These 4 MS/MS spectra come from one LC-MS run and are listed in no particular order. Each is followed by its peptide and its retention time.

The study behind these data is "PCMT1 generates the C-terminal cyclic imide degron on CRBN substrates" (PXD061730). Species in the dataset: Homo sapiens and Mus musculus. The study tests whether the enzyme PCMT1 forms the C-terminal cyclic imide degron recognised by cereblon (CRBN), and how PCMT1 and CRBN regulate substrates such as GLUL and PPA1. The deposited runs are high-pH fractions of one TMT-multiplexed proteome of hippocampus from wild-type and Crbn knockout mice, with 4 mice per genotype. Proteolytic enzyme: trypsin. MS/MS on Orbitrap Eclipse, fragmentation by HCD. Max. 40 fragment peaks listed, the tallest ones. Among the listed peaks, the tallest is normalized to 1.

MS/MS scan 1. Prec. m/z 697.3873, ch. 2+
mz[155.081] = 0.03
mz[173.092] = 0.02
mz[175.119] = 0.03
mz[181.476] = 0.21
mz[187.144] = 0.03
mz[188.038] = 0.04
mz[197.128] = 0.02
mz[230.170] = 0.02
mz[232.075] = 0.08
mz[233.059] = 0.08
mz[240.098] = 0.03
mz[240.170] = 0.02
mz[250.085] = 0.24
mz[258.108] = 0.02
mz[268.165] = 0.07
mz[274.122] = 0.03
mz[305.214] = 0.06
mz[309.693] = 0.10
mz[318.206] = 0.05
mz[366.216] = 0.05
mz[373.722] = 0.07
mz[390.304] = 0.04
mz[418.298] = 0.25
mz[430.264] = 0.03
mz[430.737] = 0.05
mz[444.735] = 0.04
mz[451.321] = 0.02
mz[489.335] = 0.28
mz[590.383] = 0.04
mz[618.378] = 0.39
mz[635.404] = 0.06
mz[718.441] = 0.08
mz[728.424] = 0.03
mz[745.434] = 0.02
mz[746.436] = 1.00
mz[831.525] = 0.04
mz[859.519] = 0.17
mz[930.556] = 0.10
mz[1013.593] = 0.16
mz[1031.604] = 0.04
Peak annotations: y2 +C(+57.02)A 250.085, b1 +(+304.21)-L 418.298, b2 +A 489.335, b3 +E 618.378, b4 +Q 746.436, b5 +I 859.519, b6 +A 930.556, b7 +T 1031.604, y2-H2O 232.075, b4-H2O 728.424, b7-H2O 1013.593, a1 390.304, a3 590.383, a4 718.441, a5 831.525, internal AT-H2O 155.081, internal AT 173.092, internal EQ-H2O 240.098, internal EQ 258.108, internal LC(+57.02) 274.122, tag ion 305.214
Assignment: (+304.21)-LAEQIATLC(+57.02)A
P(correct): 99%
RT (min): 122.0

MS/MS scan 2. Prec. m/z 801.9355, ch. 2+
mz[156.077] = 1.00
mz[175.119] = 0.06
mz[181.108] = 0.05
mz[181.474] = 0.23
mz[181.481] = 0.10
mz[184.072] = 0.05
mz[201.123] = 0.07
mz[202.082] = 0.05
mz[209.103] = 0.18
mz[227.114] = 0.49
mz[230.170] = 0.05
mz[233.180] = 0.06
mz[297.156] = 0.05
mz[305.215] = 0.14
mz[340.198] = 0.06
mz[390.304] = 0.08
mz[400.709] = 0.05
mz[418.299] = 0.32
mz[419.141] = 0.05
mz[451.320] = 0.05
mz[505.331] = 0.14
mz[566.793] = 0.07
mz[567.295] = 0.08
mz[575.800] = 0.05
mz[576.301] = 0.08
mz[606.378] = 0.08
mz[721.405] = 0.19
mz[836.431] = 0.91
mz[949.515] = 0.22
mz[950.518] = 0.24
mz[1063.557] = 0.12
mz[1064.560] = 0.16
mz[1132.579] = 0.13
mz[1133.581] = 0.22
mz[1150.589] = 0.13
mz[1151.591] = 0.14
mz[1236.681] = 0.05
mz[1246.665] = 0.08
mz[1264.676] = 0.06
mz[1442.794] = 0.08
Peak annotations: y1 +H 156.077, y2 +A 227.114, y3 +I 340.198, b1 +(+304.21)-L 418.299, b2 +S 505.331, b3 +T 606.378, b4 +D 721.405, b5 +D 836.431, b6 +L 949.515, b7 +N 1063.557, b8 +S 1150.589, y2-H2O 209.103, b8-H2O 1132.579, a1 390.304, internal NS-H2O 184.072, internal SL 201.123, internal NS 202.082, internal STDD 419.141, tag ion 305.215, b6 13C 950.518, b8 13C 1151.591
Assignment: (+304.21)-LSTDDLNSLIAH
P(correct): 99%
RT (min): 121.5

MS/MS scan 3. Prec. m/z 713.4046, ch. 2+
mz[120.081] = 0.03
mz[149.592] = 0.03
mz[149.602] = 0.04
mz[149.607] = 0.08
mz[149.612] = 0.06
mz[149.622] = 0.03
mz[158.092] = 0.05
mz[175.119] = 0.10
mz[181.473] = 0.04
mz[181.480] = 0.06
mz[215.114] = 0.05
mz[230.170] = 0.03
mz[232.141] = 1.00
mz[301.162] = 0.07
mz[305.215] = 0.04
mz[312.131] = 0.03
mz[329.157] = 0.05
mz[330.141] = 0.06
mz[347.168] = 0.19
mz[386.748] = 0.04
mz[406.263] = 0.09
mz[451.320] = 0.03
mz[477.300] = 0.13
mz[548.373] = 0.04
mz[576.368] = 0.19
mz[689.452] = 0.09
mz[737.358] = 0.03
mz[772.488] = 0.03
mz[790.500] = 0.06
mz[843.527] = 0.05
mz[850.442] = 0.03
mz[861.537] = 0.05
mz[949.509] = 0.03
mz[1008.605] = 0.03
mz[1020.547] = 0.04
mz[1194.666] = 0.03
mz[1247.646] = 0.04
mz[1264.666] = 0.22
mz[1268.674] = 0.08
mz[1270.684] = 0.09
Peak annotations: y1 +R 175.119, y2 +G 232.141, y3 +N(+0.98) 347.168, y7 737.358, y8 +L 850.442, y9 +V 949.509, y10 +A 1020.547, b1 +(+304.21)-T 406.263, b2 +A 477.300, b3 +V 576.368, b4 +L 689.452, b5 +T 790.500, b6 +A 861.537, b7 +F 1008.605, b9 +AN(+0.98) 1194.666, y1-NH3 158.092, y2-NH3 215.114, y3-H2O 329.157, y3-NH3 330.141, b5-H2O 772.488, b6-H2O 843.527, a3 548.373, imm(F) 120.081, tag ion 305.215
Assignment: (+304.21)-TAVLTAFAN(+0.98)GR
P(correct): 99%
RT (min): 107.7

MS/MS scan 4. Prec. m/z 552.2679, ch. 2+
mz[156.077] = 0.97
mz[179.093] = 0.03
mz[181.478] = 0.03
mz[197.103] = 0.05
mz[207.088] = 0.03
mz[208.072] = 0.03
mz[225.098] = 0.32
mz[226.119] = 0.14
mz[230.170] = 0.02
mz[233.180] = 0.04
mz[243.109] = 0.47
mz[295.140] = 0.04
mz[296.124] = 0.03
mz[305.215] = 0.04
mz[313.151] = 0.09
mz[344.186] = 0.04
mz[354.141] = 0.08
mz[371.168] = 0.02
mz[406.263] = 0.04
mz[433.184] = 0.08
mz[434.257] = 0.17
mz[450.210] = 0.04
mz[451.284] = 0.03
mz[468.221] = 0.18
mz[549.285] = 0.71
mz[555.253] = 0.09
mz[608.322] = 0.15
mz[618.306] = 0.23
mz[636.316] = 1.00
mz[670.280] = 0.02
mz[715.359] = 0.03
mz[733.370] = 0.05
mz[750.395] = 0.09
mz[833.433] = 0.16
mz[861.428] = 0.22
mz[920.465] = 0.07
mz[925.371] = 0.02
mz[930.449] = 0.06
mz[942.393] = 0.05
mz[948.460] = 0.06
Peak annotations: y1 +H 156.077, y2 +S 243.109, y3 +Q 371.168, y4 +P 468.221, y5 +S 555.253, y6 +D 670.280, b1 +(+304.21)-E 434.257, b2 +D 549.285, b3 +S 636.316, b4 +P 733.370, b5 +Q 861.428, b6 +S 948.460, y2-H2O 225.098, y3-NH3 354.141, y4-H2O 450.210, b3-H2O 618.306, b4-H2O 715.359, b6-H2O 930.449, a1 406.263, a3 608.322, a5 833.433, a6 920.465, internal PQ 226.119, internal SPQ-H2O 295.140, internal SPQ 313.151, tag ion 305.215
Assignment: (+304.21)-EDSPQSH
P(correct): 99%
RT (min): 29.4